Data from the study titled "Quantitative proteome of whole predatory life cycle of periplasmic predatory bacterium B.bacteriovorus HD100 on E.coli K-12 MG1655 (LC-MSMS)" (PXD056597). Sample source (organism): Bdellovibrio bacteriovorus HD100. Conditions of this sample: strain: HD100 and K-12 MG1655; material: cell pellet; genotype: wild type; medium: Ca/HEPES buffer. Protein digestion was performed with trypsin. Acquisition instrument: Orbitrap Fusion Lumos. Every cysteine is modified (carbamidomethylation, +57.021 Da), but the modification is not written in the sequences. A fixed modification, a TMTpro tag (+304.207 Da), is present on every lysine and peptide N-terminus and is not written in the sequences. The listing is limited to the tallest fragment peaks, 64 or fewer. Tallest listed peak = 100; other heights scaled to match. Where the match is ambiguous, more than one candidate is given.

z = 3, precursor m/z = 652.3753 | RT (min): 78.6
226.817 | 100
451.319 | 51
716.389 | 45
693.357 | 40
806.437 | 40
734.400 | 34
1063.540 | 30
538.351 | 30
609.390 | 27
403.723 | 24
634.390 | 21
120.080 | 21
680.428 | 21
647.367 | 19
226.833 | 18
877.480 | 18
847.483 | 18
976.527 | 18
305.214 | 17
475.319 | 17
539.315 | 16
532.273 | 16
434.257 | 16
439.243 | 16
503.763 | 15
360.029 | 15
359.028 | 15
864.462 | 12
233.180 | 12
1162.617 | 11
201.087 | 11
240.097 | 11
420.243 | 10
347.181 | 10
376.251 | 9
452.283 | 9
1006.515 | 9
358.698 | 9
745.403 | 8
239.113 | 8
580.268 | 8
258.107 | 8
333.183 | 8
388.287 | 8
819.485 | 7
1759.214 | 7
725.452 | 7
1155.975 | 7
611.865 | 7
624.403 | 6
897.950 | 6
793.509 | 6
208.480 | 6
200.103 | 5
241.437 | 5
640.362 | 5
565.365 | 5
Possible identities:
1) CDIIAEGVIAASK 0.99
PTMs: only the fixed ones
Elemental formula: C73[13C]14H149N17[15N]4O26S
Monoisotopic mass: 1954.1054 Da
Error: -0.7 ppm
Share of listed intensity explained: 34%
Backbone bonds with an ion: 11 of 12
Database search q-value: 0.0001
Taxon: Bdellovibrio bacteriovorus
Observed mass: 1954.104 Da
Stretches of unproven order: C1-D2
Assigned peaks: 451.319 -> y1, 693.357 -> b3, 806.437 -> b4, 1063.540 -> b7, 538.351 -> y2, 609.390 -> y3, 680.428 -> y4, 877.480 -> b5, 305.214 -> cleaved tag, 1162.617 -> b8, 240.097 -> internal AEG-H2O, 1006.515 -> b6, 580.268 -> b2, 258.107 -> internal AEG, 793.509 -> y5